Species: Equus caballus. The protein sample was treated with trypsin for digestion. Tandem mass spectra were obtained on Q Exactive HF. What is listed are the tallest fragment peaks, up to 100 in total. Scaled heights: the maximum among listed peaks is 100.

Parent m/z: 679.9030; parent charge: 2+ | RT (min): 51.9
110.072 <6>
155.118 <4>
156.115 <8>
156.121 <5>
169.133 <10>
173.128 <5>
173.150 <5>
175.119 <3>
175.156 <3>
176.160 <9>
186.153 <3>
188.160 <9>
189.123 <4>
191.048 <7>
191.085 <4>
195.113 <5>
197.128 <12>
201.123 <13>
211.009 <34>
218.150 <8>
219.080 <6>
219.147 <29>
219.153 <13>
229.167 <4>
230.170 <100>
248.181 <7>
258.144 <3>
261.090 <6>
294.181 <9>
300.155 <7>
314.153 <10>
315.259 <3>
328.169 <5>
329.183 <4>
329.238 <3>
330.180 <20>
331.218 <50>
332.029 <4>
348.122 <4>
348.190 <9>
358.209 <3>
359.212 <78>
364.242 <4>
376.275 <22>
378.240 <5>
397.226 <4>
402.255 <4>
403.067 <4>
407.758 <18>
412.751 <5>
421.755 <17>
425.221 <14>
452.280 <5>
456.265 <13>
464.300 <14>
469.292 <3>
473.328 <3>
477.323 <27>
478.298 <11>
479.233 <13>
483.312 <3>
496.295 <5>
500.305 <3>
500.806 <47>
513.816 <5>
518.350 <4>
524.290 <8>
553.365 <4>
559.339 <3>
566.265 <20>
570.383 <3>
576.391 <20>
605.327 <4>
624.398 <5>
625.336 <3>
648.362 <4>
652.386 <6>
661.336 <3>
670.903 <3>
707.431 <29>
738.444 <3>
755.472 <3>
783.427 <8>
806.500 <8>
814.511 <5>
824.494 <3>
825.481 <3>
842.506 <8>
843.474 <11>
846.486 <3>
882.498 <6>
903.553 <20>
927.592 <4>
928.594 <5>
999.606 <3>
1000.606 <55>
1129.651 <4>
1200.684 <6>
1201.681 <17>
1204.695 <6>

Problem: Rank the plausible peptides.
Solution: [+229.1629]-EPPVMVTK[+229.1629] 0.99

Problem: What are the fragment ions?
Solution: 230.17 tag ion; 359.21 b1; 1000.61 y7; 331.22 a1; 500.81 y7++; 707.43 y4; 477.32 y2; 376.28 y1; 903.55 y6; 330.18 int(VMV); 576.39 y3; 425.22 int(PPVM); 456.27 b2; 294.18 int(PPV); 806.50 y5; 524.29 int(PPVMV); 783.43 b5; 652.39 b4; 882.50 b6; 452.28 y6++; 328.17 int(PVM); 624.40 a4; 625.34 int(PPVMVT); 670.90 prec-H2O++

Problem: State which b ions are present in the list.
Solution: b1, b2, b4, b5 and b6.

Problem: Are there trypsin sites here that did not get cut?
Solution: No site was missed.

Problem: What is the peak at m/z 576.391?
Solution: m/z 576.391 corresponds to y3, i.e. the last 3 residues (VTK), charge 1+.